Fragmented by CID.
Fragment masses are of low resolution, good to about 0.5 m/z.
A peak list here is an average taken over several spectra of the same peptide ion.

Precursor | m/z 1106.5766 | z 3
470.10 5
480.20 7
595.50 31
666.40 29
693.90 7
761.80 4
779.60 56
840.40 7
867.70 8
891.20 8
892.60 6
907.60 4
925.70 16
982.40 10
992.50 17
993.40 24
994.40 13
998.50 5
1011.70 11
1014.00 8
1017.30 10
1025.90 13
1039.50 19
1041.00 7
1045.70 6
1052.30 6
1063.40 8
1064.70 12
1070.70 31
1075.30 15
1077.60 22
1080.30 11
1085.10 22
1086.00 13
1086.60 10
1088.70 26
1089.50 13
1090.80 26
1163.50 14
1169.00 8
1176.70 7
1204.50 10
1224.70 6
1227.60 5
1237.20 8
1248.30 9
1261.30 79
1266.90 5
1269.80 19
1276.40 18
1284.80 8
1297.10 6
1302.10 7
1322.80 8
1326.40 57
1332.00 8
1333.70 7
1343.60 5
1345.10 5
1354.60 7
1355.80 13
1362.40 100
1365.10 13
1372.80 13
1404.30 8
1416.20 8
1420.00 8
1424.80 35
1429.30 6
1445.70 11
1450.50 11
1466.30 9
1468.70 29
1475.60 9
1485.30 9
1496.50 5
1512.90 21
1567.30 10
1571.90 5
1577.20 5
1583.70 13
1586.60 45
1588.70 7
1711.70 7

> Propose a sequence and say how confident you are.
ALIATPSISATEEALDQSNADLITLLADWFK, very high

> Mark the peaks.
y(3) at 480.20, y(4) at 595.50, y(5) at 666.40, y(6) at 779.60, y(7) at 892.60, y(8) at 993.40, y(17)++ at 982.40, y(23)++ at 1276.40, y(26)++ at 1424.80, y(27)++ at 1475.60, y(29)++ at 1567.30, b(13) at 1284.80, b(14) at 1355.80, b(15) at 1468.70, b(16) at 1583.70, b(20)++ at 992.50, b(23)++ at 1163.50, b(26)++ at 1326.40, b(27)++ at 1362.40, b(28)++ at 1420.00, b(29)++ at 1512.90, b(30)++ at 1586.60, y(9)-H2O at 1088.70, y(27)-H2O++ at 1466.30, b(10)-H2O at 907.60, b(18)-H2O++ at 891.20, b(25)-H2O++ at 1261.30, b(10) or y(16)++ at 925.70, y(8) isotope at 994.40, y(9)-H2O isotope at 1089.50